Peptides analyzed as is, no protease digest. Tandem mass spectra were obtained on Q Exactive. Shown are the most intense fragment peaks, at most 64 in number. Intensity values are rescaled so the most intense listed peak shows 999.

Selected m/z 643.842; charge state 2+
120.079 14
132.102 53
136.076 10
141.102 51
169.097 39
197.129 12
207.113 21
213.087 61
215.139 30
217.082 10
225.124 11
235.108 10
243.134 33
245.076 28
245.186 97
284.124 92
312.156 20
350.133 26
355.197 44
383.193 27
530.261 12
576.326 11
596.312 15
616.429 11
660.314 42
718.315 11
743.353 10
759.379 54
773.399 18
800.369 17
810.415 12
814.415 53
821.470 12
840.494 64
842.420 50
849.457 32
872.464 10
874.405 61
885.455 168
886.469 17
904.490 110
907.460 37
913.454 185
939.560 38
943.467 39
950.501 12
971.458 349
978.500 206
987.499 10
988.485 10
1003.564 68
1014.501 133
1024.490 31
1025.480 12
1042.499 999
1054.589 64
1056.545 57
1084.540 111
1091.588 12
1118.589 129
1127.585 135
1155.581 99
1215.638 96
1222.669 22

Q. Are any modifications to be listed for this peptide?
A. Yes, this peptide carries oxidation on M7.

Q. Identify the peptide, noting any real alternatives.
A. APDVGRM(+15.99)GIEIL [0.99]

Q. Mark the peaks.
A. b10+ (1042.499), b10-CH4SO+ (978.500), b9+ (913.454), a9+ (885.455), a11+ (1127.585), a10+ (1014.501), y10+ (1118.589), y8+ (904.490), b11+ (1155.581), y2+ (245.186), y11+ (1215.638), b3+ (284.124), y9+ (1003.564), y8-CH4SO+ (840.494), y10-CH4SO+ (1054.589), int. PD (213.087), y1+ (132.102), a2+ (141.102), a4+ (355.197), b2+ (169.097), y9-CH4SO+ (939.560), int. IE (243.134), b9-CH4SO+ (849.457), b10-H2O+ (1024.490), int. IE-CO (215.139), b4+ (383.193), int. PDV (312.156), b8+ (800.369), b6+ (596.312), b10-NH3+ (1025.480), b11-CH4SO+ (1091.588), int. IE-H2O (225.124), b7+ (743.353)

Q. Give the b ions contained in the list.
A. b2, b3, b4, b6, b7, b8, b9, b10 and b11.

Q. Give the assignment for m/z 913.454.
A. m/z 913.454 is due to b9+, that is, the first 9 residues (APDVGRMGI), charge 1+.

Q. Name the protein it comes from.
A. Flotillin-2 (FLOT2, Q14254), residues 139 to 150.

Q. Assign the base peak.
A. The identity of the m/z 1042.499 peak is b10+: the first 10 residues (APDVGRMGIE), charge 1+.